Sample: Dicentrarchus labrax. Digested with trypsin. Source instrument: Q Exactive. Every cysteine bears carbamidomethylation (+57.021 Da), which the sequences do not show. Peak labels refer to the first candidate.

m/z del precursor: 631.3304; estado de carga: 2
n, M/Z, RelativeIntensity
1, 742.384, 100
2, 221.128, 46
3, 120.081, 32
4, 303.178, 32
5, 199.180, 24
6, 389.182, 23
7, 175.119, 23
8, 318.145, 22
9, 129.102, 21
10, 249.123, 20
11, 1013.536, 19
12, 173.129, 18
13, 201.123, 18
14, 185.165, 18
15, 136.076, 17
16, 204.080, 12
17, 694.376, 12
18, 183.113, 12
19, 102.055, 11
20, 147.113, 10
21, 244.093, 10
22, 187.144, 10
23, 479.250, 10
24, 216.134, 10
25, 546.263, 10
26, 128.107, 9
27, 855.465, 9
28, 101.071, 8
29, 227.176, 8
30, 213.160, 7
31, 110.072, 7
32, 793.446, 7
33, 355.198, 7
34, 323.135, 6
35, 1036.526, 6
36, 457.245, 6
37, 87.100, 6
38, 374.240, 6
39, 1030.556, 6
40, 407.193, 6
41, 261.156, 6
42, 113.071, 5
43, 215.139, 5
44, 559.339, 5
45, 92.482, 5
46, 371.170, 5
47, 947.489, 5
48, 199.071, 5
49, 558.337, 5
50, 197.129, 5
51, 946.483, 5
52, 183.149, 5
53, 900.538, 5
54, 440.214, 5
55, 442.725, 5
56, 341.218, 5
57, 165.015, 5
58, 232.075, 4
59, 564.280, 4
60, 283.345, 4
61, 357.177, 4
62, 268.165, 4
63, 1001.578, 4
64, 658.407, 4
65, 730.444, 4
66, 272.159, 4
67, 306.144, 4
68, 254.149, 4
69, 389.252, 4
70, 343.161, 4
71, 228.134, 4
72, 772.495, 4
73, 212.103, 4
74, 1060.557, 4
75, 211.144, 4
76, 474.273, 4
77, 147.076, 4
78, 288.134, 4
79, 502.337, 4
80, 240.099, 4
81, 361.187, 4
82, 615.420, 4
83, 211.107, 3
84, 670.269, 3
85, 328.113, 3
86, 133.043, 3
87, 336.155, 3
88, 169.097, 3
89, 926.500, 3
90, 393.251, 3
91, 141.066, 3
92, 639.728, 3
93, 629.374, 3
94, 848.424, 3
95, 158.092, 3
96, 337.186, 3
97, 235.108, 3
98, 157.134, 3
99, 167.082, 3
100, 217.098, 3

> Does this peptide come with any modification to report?
No, none to report.

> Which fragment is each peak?
y7 (742.38), a2 (221.13), Imm-F (120.08), y2 (303.18), b4-H2O (389.18), y1 (175.12), b3-H2O (318.15), b2 (249.12), y10 (1013.54), int GAD (244.09), y5 (546.26), y8 (855.47), Imm-Q (101.07), b4 (407.19), int PVGAD (440.21), int SAL (272.16), int FSA (306.14), int PVG (254.15), int VGAD (343.16), int VGA (228.13), int FSA-H2O (288.13), b3 (336.16), y9 (926.50), y1-NH3 (158.09)

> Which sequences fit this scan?
TFSALPVGADQR
P(correct): 0.99
Alternatives: -

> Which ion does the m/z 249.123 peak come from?
Ion b2 is the peak at m/z 249.123: the first 2 residues (TF), charge 1+.